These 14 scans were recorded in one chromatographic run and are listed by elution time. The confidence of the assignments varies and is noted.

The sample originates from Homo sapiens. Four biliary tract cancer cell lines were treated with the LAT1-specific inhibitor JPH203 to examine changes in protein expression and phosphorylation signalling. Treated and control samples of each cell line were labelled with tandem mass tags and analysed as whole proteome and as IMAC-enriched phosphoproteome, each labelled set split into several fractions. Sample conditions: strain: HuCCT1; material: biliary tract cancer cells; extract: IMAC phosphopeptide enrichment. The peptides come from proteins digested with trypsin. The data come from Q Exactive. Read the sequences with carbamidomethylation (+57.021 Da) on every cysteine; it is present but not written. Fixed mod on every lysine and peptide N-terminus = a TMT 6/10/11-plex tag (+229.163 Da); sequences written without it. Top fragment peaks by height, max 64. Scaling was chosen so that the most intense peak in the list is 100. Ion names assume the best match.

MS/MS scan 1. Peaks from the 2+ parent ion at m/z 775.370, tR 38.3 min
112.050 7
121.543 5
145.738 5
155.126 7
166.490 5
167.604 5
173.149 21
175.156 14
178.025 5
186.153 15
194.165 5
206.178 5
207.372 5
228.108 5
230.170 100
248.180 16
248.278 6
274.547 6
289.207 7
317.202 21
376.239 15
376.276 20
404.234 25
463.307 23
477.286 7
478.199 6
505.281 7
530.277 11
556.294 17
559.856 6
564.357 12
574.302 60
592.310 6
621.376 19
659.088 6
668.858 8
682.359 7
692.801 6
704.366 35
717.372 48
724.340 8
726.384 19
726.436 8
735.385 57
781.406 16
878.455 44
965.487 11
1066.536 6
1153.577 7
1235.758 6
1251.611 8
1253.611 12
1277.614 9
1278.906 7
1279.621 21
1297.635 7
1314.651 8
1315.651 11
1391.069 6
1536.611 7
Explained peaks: whole tag = 230.170; b4-H3PO4 = 574.302; y6 = 878.455; b2 = 404.234; y2 = 463.307; b1 = 317.202; y1 = 376.276; precursor-H3PO4²⁺ = 726.384; y4 = 621.376; y5 = 781.406; a2 = 376.239; y3 = 564.357; b3 = 505.281; a3 = 477.286; a1 = 289.207
Best candidate: SSTS[Phospho]PCGTSK [95%]
Protein: Nuclear receptor corepressor 1 (NCOR1, O75376); Neutral mass: 1548.725 Da

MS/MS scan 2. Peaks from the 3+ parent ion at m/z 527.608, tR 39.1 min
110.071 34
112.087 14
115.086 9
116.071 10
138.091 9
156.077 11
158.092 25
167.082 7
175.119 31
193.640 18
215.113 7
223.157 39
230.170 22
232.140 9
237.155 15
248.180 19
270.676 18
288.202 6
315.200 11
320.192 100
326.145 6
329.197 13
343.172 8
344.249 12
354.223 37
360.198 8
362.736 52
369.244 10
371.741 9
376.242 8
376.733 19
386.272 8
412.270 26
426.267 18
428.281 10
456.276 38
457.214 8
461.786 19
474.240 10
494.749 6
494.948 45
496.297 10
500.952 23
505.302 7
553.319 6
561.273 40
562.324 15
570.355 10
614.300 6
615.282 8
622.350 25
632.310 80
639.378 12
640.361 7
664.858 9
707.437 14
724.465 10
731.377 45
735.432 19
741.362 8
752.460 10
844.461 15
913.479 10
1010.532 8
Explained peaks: b4-H3PO4²⁺ = 320.192; y6 = 632.310; precursor-H3PO4³⁺ = 494.948; y7 = 731.377; y5 = 561.273; b2-NH3 = 456.276; y1 = 175.119; y1-NH3 = 158.092; whole tag = 230.170; b7-H3PO4²⁺ = 461.786; b5-H3PO4²⁺ = 376.733; b1²⁺ = 193.640; b6-H3PO4²⁺ = 426.267; b9-H3PO4²⁺ = 562.324; y8 = 844.461; b2²⁺ = 237.155; imm R-NH3 = 112.087; b4-H3PO4 = 639.378; y4 = 474.240; y9-H3PO4 = 913.479; b5-H3PO4 = 752.460; b3 = 570.355; y2 = 232.140; y6-NH3 = 615.282; y10-H3PO4 = 1010.532; y3-NH3 = 343.172; y4-NH3 = 457.214; y3 = 360.198; b1 = 386.272; b8-H3PO4²⁺ = 505.302; y2-NH3 = 215.113; y6-H2O = 614.300
Best candidate: RSPS[Phospho]IVASNQGR [99%]
Protein: Actin filament-associated protein 1-like 1 (AFAP1L1, Q8TED9); Neutral mass: 1579.802 Da

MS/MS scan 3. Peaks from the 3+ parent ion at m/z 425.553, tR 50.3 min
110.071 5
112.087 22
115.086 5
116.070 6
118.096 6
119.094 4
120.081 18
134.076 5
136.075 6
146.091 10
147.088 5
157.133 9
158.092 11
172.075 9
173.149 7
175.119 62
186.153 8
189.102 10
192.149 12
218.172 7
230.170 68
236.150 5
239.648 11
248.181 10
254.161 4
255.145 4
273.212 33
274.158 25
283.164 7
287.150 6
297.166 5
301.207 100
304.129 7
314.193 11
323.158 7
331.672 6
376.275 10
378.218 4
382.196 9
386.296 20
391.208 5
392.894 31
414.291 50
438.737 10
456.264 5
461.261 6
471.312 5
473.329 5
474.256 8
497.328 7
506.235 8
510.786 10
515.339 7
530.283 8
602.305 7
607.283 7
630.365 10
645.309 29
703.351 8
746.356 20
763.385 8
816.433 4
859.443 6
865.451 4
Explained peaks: b1 = 301.207; whole tag = 230.170; y1 = 175.119; b2 = 414.291; a1 = 273.212; precursor-H3PO4³⁺ = 392.894; y4-H3PO4²⁺ = 274.158; imm R-NH3 = 112.087; a2 = 386.296; imm F = 120.081; y3²⁺ = 239.648; y1-NH3 = 158.092; y2-NH3 = 314.193; y7-H3PO4²⁺ = 438.737; b4 = 630.365; y6-H3PO4²⁺ = 382.196; y6-H3PO4 = 763.385; b3 = 515.339; b3-H2O = 497.328; y5-H3PO4²⁺ = 331.672; y3-NH3 = 461.261
Best candidate: ALTDS[Phospho]FRR [99%]
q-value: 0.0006; Protein: Sorcin (SRI, P30626); Neutral mass: 1273.637 Da

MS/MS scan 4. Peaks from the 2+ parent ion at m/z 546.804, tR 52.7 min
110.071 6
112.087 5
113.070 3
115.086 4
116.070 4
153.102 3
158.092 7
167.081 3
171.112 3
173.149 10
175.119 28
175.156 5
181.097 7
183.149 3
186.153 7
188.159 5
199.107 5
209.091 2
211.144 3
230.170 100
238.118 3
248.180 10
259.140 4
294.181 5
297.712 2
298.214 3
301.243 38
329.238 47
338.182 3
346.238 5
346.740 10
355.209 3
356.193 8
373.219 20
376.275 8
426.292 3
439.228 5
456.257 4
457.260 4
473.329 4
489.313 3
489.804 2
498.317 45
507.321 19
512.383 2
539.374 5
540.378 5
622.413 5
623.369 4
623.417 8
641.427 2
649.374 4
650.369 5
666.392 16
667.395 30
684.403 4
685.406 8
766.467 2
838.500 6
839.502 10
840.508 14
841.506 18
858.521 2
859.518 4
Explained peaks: whole tag = 230.170; b1 = 329.238; a1 = 301.243; y1 = 175.119; y3 = 373.219; y6-H3PO4 = 666.392; y3-NH3 = 356.193; y1-NH3 = 158.092; imm R-NH3 = 112.087; b4-H3PO4 = 622.413; b3 = 539.374; y4-H3PO4 = 456.257; y2-NH3 = 259.140; b2 = 426.292; y3-H2O = 355.209
Best candidate: VPLT[Phospho]PTR [99%]
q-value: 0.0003; Protein: Tensin-3 (TNS3, Q68CZ2); Neutral mass: 1091.593 Da

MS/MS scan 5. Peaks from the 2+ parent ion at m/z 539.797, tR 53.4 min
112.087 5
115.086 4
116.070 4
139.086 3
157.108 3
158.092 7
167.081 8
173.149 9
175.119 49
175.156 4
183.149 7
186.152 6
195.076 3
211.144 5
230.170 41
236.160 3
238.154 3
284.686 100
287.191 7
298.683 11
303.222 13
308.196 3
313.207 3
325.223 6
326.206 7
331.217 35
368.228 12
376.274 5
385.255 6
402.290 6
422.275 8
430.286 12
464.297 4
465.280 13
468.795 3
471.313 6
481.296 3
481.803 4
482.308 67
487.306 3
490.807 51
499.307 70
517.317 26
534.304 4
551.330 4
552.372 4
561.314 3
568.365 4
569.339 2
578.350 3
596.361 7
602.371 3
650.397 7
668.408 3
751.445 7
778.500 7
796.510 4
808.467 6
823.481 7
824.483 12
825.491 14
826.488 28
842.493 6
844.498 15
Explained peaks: b3-H3PO4 = 499.307; y4 = 482.308; precursor-H3PO4²⁺ = 490.807; y1 = 175.119; whole tag = 230.170; b1 = 331.217; y4-NH3 = 465.280; a1 = 303.222; y3-NH3 = 368.228; b2 = 430.286; int(PI-CO) = 183.149; b4-H3PO4 = 596.361; y6-H3PO4 = 650.397; y1-NH3 = 158.092; a2 = 402.290; y3 = 385.255; int(PI) = 211.144; imm R-NH3 = 112.087; y4-H2O = 464.297; y5-H3PO4 = 551.330; int(PPI) = 308.196; y1-H2O = 157.108
Best candidate: TVS[Phospho]PPIR [99%]
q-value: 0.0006; Protein: LIM domain and actin-binding protein 1 (LIMA1, Q9UHB6); Neutral mass: 1077.579 Da

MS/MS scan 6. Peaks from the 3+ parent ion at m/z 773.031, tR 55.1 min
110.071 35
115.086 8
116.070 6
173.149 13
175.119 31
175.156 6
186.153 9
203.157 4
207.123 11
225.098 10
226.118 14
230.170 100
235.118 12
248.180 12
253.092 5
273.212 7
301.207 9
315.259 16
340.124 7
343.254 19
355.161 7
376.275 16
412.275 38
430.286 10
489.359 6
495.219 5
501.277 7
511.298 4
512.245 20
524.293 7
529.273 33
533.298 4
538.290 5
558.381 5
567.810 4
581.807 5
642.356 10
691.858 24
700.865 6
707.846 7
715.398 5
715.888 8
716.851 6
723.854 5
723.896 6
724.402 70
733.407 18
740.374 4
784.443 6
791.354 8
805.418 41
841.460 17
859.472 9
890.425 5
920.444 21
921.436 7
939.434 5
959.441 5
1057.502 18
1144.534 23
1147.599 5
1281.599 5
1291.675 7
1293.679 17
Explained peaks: whole tag = 230.170; y6 = 805.418; b2-H3PO4 = 412.275; imm H = 110.071; y4 = 529.273; y1 = 175.119; y9 = 1144.534; y7 = 920.444; y4-NH3 = 512.245; b1 = 343.254; y8 = 1057.502; b7-H3PO4 = 841.460; a1 = 315.259; int(PQ) = 226.118; int(PH) = 235.118; int(PH-CO) = 207.123; y5 = 642.356; int(HS) = 225.098; int(PQE) = 355.161; b12-H3PO4²⁺ = 707.846; b7-H2O = 921.436; int(SHD) = 340.124; b6-H3PO4 = 784.443; int(HD) = 253.092; b10-H3PO4²⁺ = 581.807; y10 = 1281.599; b9-H3PO4²⁺ = 538.290; b7 = 939.434; precursor-H3PO4³⁺ = 740.374
Best candidate: LS[Phospho]PSTSGPHSHDYLPQER [45%] / LSPS[Phospho]TSGPHSHDYLPQER [30%] / LSPST[Phospho]SGPHSHDYLPQER [15%] / LSPSTS[Phospho]GPHSHDYLPQER [10%]
Protein: Helicase MOV-10 (MOV10, Q9HCE1); Neutral mass: 2316.071 Da

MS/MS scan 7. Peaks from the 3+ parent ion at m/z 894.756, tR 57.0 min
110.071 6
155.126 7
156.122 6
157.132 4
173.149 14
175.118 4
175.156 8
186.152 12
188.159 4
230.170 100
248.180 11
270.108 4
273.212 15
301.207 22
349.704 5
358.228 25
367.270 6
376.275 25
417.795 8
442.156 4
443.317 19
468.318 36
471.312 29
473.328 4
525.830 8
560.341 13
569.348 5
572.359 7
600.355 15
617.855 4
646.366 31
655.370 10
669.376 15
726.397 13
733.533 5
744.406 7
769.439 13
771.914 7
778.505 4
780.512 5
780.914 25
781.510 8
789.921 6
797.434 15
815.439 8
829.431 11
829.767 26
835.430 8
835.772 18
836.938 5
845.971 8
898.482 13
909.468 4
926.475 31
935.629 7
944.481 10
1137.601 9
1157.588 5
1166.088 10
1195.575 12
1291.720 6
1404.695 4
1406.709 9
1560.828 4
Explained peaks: whole tag = 230.170; y4²⁺ = 468.318; y8-H3PO4²⁺ = 646.366; b8-H3PO4 = 926.475; b3 = 471.312; y1 = 376.275; y11-H3PO4²⁺ = 780.914; b2 = 358.228; b1 = 301.207; a3 = 443.317; b5-H3PO4 = 669.376; b7-H3PO4 = 797.434; b4 = 600.355; a1 = 273.212; b6-H3PO4 = 726.397; y6-H3PO4²⁺ = 560.341; b11-H3PO4 = 1195.575; y3²⁺ = 417.795; y5²⁺ = 525.830; y4 = 935.629; a4 = 572.359; y8-H3PO4 = 1291.720; y2²⁺ = 367.270; y2 = 733.533; y7-H3PO4²⁺ = 617.855; int(PGD) = 270.108; y14-H3PO4²⁺ = 909.468; y11-H3PO4 = 1560.828; int(PGDGD) = 442.156
Best candidate: AGLES[Phospho]GAEPGDGDS[Phospho]DTTKK [99%]
Protein: H/ACA ribonucleoprotein complex subunit DKC1 (DKC1, O60832); Neutral mass: 2681.246 Da

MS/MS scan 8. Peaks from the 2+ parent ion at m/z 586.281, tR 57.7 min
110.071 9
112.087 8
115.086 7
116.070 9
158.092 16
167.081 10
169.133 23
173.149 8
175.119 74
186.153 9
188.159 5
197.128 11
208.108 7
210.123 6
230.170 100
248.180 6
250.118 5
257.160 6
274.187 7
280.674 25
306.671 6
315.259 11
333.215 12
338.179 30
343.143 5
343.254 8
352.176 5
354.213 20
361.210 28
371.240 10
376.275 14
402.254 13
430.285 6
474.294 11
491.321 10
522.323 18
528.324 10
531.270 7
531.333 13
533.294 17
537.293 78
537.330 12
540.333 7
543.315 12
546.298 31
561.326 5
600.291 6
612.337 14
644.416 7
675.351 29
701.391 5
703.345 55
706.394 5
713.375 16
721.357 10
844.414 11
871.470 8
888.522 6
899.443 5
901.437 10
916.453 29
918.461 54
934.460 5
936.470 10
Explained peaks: whole tag = 230.170; precursor-H3PO4²⁺ = 537.293; y1 = 175.119; b4-H3PO4 = 703.345; b1 = 361.210; y3-NH3 = 354.213; y1-NH3 = 158.092; y6-H3PO4 = 713.375; b3-H3PO4 = 543.315; a1 = 333.215; b2 = 474.294; y3 = 371.240; imm R-NH3 = 112.087; y2 = 274.187; y4 = 531.270; y5-H3PO4 = 600.291; y2-NH3 = 257.160
Best candidate: MLS[Phospho]CPVR [99%]
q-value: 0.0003; Protein: AP-4 complex accessory subunit RUSC2 (RUSC2, Q8N2Y8); Neutral mass: 1170.547 Da

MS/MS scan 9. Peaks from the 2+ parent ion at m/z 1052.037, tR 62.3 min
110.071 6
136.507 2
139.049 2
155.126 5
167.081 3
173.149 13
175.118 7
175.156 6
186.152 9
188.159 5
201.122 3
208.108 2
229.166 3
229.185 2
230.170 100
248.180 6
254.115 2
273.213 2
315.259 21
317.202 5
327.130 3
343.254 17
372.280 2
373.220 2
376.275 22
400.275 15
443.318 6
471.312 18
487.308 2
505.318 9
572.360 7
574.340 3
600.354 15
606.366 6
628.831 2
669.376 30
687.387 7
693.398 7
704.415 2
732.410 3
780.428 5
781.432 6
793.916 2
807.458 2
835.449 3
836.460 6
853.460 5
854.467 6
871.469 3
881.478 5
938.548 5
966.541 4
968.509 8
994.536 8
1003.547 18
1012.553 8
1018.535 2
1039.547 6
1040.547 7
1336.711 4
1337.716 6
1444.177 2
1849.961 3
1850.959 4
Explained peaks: whole tag = 230.170; b5-H3PO4 = 669.376; y1 = 376.275; a1 = 315.259; b3 = 471.312; b1 = 343.254; b2 = 400.275; b4 = 600.354; y2 = 505.318; y7 = 968.509; a4 = 572.360; y4 = 693.398; y11 isotope = 1337.716; a3 = 443.318; y3 = 606.366; y8 = 1039.547; y6 = 881.478; y5 = 780.428; b7-H3PO4 = 853.460; y11 = 1336.711; b8-H3PO4 = 966.541; int(SI) = 201.122; a2 = 372.280; y2-H2O = 487.308
Best candidate: LGAES[Phospho]PSIASTSSTEK [75%] / LGAESPS[Phospho]IASTSSTEK [25%]
Protein: Plakophilin-4 (PKP4, Q99569); Neutral mass: 2102.059 Da

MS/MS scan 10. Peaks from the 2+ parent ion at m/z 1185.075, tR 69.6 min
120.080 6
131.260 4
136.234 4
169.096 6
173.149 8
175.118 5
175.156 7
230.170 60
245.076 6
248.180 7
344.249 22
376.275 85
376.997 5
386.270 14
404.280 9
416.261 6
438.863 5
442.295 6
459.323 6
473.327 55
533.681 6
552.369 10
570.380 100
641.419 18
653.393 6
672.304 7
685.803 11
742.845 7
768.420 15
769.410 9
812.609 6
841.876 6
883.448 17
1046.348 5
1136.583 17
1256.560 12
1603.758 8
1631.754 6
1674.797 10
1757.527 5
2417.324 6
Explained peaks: y3 = 570.380; y1 = 376.275; whole tag = 230.170; y2 = 473.327; y4 = 641.419; b6-H3PO4 = 883.448; b5-H3PO4 = 768.420; b1 = 386.270; b9-H3PO4 = 1256.560; b10-H3PO4²⁺ = 685.803; y3-H2O = 552.369; b4-H3PO4 = 653.393; int(DE) = 245.076; int(AP) = 169.096; imm F = 120.080
Best candidate: RT[Phospho]PSDDEEDNLFAPPK [55%] / RTPS[Phospho]DDEEDNLFAPPK [40%]
Neutral mass: 2368.135 Da

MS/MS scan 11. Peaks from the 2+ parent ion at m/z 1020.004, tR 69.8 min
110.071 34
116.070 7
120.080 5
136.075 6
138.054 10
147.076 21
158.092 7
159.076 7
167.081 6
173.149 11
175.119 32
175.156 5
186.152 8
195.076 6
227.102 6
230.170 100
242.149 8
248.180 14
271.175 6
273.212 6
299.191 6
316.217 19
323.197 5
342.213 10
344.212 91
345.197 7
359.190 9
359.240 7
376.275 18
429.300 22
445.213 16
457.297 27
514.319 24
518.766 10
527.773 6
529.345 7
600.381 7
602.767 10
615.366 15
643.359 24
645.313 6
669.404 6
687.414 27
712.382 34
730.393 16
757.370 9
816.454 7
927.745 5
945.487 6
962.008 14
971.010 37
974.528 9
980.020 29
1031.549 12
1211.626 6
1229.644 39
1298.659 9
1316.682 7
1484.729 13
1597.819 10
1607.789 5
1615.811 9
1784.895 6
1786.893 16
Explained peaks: whole tag = 230.170; b1 = 344.212; y13 = 1229.644; precursor-H3PO4²⁺ = 971.010; b5-H3PO4 = 712.382; y1 = 175.119; b2 = 457.297; y7 = 687.414; b3 = 514.319; b4 = 643.359; a2 = 429.300; a1 = 316.217; a4 = 615.366; y16-H3PO4 = 1484.729; y11 = 1031.549; y3-NH3 = 342.213; y17-H3PO4 = 1597.819; y14-H3PO4 = 1298.659; y10 = 974.528; int(AGI) = 242.149; y5 = 529.345; int(TG) = 159.076; y3 = 359.240; y6 = 600.381; y1-NH3 = 158.092; y8 = 816.454; y13-H2O = 1211.626; y7-H2O = 669.404; y2-NH3 = 271.175
Best candidate: NLGES[Phospho]PTGSAESAGIALR [90%] / NLGESPT[Phospho]GSAESAGIALR [10%]
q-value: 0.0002; Protein: Chloride channel protein 2 (CLCN2, P51788); Neutral mass: 2037.993 Da

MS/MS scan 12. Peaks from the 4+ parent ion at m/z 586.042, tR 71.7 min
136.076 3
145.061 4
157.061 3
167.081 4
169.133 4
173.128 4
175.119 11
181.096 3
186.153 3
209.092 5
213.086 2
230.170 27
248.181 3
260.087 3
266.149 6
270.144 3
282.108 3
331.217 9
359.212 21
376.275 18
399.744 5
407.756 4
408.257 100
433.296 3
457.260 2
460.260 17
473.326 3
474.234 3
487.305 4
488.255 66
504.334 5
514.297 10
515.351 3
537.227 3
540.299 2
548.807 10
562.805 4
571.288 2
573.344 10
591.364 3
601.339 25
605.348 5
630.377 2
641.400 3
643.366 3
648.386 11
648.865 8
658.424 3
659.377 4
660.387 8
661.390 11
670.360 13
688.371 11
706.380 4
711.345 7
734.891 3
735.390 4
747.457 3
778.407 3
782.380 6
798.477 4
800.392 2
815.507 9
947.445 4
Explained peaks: y4²⁺ = 408.257; b2 = 488.255; whole tag = 230.170; b3 = 601.339; b1 = 359.212; a2 = 460.260; b4-H2O = 670.360; y1 = 175.119; b4 = 688.371; a3 = 573.344; y6²⁺ = 514.297; y7-H3PO4²⁺ = 548.807; a1 = 331.217; y4 = 815.507; y9-H3PO4²⁺ = 648.865; y4-NH3²⁺ = 399.744; y8-H3PO4²⁺ = 605.348; int(SG) = 145.061; b7 = 947.445; y11-H3PO4²⁺ isotope = 735.390; y4-NH3 = 798.477; y10-H3PO4²⁺ = 706.380; int(SGD) = 260.087; int(PWK) = 641.400; y2-NH3 = 515.351; y11-H3PO4²⁺ = 734.891; y12-H3PO4²⁺ = 778.407; y5-NH3²⁺ = 457.260; int(PD) = 213.086
Best candidate: EELSSGDSLS[Phospho]PDPWKR [99%]
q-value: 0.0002; Protein: Afadin (AFDN, P55196); Neutral mass: 2340.139 Da

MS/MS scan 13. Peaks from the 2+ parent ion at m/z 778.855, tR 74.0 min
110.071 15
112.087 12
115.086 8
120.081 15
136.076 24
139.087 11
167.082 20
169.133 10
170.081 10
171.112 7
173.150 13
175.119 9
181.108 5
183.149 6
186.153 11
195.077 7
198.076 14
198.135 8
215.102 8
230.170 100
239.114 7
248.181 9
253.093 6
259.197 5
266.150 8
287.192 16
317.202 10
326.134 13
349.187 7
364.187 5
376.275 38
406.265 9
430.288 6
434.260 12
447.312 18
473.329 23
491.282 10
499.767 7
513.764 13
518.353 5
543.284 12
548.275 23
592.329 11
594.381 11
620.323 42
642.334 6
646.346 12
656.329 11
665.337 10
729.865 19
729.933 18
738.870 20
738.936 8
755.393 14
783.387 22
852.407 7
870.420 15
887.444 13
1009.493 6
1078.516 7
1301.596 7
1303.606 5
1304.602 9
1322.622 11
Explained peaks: whole tag = 230.170; b4 = 620.323; imm Y = 136.076; b8-H3PO4²⁺ = 548.275; b5 = 783.387; precursor-H3PO4²⁺ = 729.865; b1 = 287.192; imm F = 120.081; b6 = 870.420; a5 = 755.393; b7²⁺ = 513.764; b2 = 434.260; imm R-NH3 = 112.087; a4 = 592.329; b3 = 491.282; a2 = 406.265; b6-H2O = 852.407; b7-NH3 = 1009.493; y3 = 364.187; a1 = 259.197
Best candidate: GFGEYSRS[Phospho]PTF [98%]
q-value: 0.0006; Protein: BRCA1-A complex subunit Abraxas 1 (ABRAXAS1, Q6UWZ7); Neutral mass: 1555.695 Da

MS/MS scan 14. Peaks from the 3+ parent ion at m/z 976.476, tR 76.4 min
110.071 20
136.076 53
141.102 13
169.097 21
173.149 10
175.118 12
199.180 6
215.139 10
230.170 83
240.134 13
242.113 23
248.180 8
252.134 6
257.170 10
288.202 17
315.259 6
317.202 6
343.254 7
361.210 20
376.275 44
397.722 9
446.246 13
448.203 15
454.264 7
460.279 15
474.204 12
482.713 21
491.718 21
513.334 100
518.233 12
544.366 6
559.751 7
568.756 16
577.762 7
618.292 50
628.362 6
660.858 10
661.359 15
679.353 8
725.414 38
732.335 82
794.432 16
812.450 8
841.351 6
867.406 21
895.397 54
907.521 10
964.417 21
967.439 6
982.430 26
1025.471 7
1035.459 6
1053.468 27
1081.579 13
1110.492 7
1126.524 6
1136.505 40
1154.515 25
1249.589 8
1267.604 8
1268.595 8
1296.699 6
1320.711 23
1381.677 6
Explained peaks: y2 = 513.334; whole tag = 230.170; b5 = 732.335; b6 = 895.397; imm Y = 136.076; b4 = 618.292; y1 = 376.275; b9-H2O = 1136.505; y4 = 725.414; b8 = 1053.468; b7 = 982.430; b9 = 1154.515; y11-H3PO4 = 1320.711; int(PA) = 169.097; a6 = 867.406; b7-H2O = 964.417; imm H = 110.071; y5-H3PO4 = 794.432; y11-H3PO4²⁺ isotope = 661.359; b2 = 446.246; y8-H3PO4 = 1081.579; int(PAA) = 240.134; int(PA-CO) = 141.102; y2²⁺ = 257.170; y6-H3PO4 = 907.521; y11-H3PO4²⁺ = 660.858; int(TL) = 215.139; y5-H3PO4²⁺ = 397.722; b10-H2O = 1249.589; b10 = 1267.604; y6-H3PO4²⁺ = 454.264; a8 = 1025.471; y3 = 628.362; a9 = 1126.524; b8-H2O = 1035.459; b1 = 317.202
Best candidate: SEGDNYSATLLEPAASSLS[Phospho]PDHK [98%]
Protein: PALM2-AKAP2 fusion protein (PALM2AKAP2, Q9Y2D5); Neutral mass: 2926.406 Da